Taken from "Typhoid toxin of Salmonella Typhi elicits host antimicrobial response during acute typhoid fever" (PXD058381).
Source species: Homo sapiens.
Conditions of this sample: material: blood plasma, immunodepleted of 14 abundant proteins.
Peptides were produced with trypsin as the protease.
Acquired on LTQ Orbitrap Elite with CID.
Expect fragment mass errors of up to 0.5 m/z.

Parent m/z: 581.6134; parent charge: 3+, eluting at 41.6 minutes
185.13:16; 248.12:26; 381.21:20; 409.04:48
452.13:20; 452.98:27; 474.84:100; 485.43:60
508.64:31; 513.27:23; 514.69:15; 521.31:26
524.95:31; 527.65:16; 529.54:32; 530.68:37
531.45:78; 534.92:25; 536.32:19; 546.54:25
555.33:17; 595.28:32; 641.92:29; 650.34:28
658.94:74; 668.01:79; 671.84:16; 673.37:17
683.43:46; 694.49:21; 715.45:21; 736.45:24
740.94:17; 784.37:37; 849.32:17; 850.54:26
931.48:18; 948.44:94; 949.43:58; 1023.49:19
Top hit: [Formyl]-GWHWVGAHTLGHNSR
Probability: 85%
Not ruled out: none
Modifications: formylation on the N-terminus
Theoretical neutral mass: 1741.8186 Da
Share of listed intensity explained: 27%
Backbone bonds with an ion: 7 of 14
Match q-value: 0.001
Protein: N-acetylmuramoyl-L-alanine amidase (PGLYRP2, Q96PD5)
Neutral mass: 1741.818 Da
Ion assignments: a3 = 381.21, b3 = 409.04, y4 = 513.27, b9²⁺ = 530.68, b4 = 595.28, y12²⁺ = 668.01, y6 = 683.43, b5 = 694.49, y13²⁺ = 736.45, y7 = 784.37